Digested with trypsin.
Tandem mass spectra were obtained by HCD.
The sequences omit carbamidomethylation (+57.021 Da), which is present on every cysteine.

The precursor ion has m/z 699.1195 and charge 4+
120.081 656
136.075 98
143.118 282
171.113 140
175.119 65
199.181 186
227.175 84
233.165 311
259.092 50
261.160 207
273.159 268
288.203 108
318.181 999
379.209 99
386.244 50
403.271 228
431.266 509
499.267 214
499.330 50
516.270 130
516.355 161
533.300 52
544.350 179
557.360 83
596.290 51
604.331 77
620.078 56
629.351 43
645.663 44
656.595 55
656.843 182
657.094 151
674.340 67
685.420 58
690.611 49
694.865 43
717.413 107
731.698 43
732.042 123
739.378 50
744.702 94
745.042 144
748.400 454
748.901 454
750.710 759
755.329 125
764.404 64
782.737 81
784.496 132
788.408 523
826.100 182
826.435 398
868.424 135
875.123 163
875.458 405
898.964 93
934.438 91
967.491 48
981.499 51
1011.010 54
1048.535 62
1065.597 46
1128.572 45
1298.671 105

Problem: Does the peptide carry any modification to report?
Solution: Negative.

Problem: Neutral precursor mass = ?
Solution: 2792.449 Da, found by subtracting 1.00728 from the m/z and multiplying the difference by 4.

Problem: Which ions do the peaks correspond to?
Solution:
- y1 +R, 175.119
- y3 +GF, 379.209
- y4 +H, 516.270
- y5 +I, 629.351
- y10, 1048.535
- y13++ +YRK, 748.400
- y13+++, 499.267
- y16++ +SVD, 898.964
- y17++ +H, 967.491
- y18++ +S, 1011.010
- y18+++, 674.340
- y20+++ +TA, 731.698
- y21+++ +G, 750.710
- y22+++ +L, 788.408
- y23+++ +I, 826.100
- y24+++ +F, 875.123
- y24++++, 656.595
- b2 +GL, 171.113
- b3 +F, 318.181
- b4 +I, 431.266
- b5 +L, 544.350
- b13, 1298.671
- a2, 143.118
- a4, 403.271
- a5, 516.355
- precursor-NH3++++, 694.865
- int IL-CO, 199.181
- int IL, 227.175
- int LF-CO, 233.165
- int LF, 261.160
- immonium F, 120.081
- immonium Y, 136.075
- y13++ M+1, 748.901
- y23+++ M+1, 826.435
- y24+++ M+1, 875.458

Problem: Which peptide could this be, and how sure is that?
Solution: GLFILGTASHSVDYRKSAGGFIHGFR (confidence 99%)